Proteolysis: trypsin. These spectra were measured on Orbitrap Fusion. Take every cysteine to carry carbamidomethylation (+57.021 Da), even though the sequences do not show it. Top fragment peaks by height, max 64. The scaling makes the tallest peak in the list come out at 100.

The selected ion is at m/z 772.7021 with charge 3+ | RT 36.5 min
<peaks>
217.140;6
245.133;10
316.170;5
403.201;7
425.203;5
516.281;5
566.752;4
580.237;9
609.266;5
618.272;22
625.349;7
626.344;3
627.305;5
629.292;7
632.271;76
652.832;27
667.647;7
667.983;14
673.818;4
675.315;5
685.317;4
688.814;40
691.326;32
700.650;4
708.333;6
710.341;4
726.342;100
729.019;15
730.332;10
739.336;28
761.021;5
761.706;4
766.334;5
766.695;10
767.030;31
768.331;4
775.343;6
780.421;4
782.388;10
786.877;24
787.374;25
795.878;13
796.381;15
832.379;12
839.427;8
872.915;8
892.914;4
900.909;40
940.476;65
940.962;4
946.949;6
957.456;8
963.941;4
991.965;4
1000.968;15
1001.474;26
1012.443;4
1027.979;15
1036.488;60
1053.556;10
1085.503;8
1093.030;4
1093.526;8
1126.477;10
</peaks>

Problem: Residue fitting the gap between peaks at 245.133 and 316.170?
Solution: The gap comes to 71.037. The residue that fits is alanine (A), residue mass 71.037.

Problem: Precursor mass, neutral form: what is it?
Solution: From (m/z − 1.00728) × 3 we get 2315.084 Da.

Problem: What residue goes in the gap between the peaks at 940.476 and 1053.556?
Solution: That is a gap of 113.080, so it matches leucine or isoleucine (L/I) (residue mass 113.084).

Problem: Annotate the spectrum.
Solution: 425.203 = y(3), 629.292 = y(5), 726.342 = y(6), 839.427 = y(7), 940.476 = y(8), 1053.556 = y(9), 652.832 = y(11)²⁺, 710.341 = y(12)²⁺, 832.379 = y(14)²⁺, 900.909 = y(15)²⁺, 957.456 = y(16)²⁺, 1000.968 = y(17)²⁺, 667.647 = y(17)³⁺, 1036.488 = y(18)²⁺, 691.326 = y(18)³⁺, 1093.030 = y(19)²⁺, 729.019 = y(19)³⁺, 245.133 = b(2), 316.170 = b(3), 403.201 = b(4), 516.281 = b(5), 1012.443 = b(9), 1126.477 = b(10), 632.271 = b(11)²⁺, 688.814 = b(12)²⁺, 739.336 = b(13)²⁺, 795.878 = b(14)²⁺, 872.915 = b(16)²⁺, 1027.979 = b(18)²⁺, 1085.503 = b(19)²⁺, 708.333 = y(6)-H2O, 991.965 = y(17)-H2O²⁺, 730.332 = b(13)-H2O²⁺, 786.877 = b(14)-H2O²⁺, 787.374 = b(14)-NH3²⁺, 217.140 = a(2), 766.695 = precursor-H2O³⁺, 767.030 = precursor-NH3³⁺, 580.237 = int(PGFYD), 667.983 = y(17)³⁺ iso1, 796.381 = b(14)²⁺ iso1, 1001.474 = y(17)²⁺ iso1, 1093.526 = y(19)²⁺ iso1

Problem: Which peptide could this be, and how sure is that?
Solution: MIASLHDEN[+0.9840]NHITIPGFYDK 0.98